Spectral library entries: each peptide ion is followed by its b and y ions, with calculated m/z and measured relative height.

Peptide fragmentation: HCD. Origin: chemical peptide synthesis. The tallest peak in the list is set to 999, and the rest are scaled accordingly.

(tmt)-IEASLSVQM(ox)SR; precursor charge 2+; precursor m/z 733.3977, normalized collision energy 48
175.1190 999 y1
262.1510 430 y2
343.2543 549 b1
472.2969 729 b2
543.3340 490 b3
630.3660 899 b4
743.4501 330 b5
830.4821 460 b6
929.5505 60 b7

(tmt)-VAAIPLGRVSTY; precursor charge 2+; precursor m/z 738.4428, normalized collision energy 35
182.0812 120 y1
283.1288 150 y2
370.1609 40 y3
504.3318 310 b8^2
553.8660 50 b9^2
584.3969 999 b4
597.3820 60 b10^2
647.9059 90 b11^2
681.4497 30 b5
682.3519 60 y6
794.5338 110 b6
851.5552 50 b7
892.4887 320 y8

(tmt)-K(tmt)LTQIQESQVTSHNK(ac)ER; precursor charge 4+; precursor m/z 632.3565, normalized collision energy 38
175.1190 330 y1
294.2177 70 b1^2
304.1616 80 y2
350.7597 60 b2^2
363.1881 350 y5^2
401.2836 130 b3^2
406.7041 150 y6^2
457.2279 150 y7^2
465.3128 999 b4^2
474.2671 170 y3
506.7621 90 y8^2
521.8549 879 b5^2
585.8842 869 b6^2
587.4281 40 b1
588.3100 549 y4
650.4055 839 b7^2
685.0529 50 b14^3
693.9215 549 b8^2
725.3689 400 y5
757.9507 490 b9^2
807.4850 110 b10^2
812.4009 480 y6
858.0088 50 b11^2
913.4486 629 y7
1012.5170 220 y8
1042.7025 60 b5
1140.5756 40 y9
1227.6077 50 y10

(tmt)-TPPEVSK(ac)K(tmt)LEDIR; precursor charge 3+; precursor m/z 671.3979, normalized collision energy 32
175.1190 70 y1
288.2030 999 y2
331.2179 240 b1
403.2299 20 y3
654.3660 40 b4
679.9139 40 y9^2
684.4186 40 b8^2
740.9606 10 b9^2
753.4344 10 b5
792.9615 30 y11^2
805.4819 30 b10^2
841.4879 230 y12^2
862.9954 589 b11^2
919.5374 20 b12^2

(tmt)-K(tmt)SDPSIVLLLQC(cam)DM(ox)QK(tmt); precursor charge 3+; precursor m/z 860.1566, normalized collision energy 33
376.2757 120 y1
395.2472 649 b3^2
463.7173 30 y5^2
487.2896 120 b5^2
504.3343 60 y2
527.7466 20 y6^2
543.8316 360 b6^2
584.2886 20 y7^2
593.3658 839 b7^2
649.9078 999 b8^2
651.3697 60 y3
706.4499 370 b9^2
762.9919 60 b10^2
766.3967 50 y4
789.4871 90 b3
827.0212 20 b11^2
926.4273 100 y5
1054.4858 80 y6
1086.6559 30 b6
1167.5699 60 y7
1185.7244 40 b7
1280.6541 20 y8
1298.8083 30 b8
1411.8925 20 b9

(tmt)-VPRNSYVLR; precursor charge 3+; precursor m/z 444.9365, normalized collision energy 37
175.1190 999 y1
288.2030 190 y2
291.6999 70 b3^2
329.2386 430 b1
348.7213 50 b4^2
387.2714 250 y3
392.2374 90 b5^2
473.7690 210 b6^2
502.7854 270 y8^2
523.3032 180 b7^2
550.3348 210 y4
579.8453 80 b8^2
637.3668 160 y5
751.4097 220 y6
946.5308 90 b6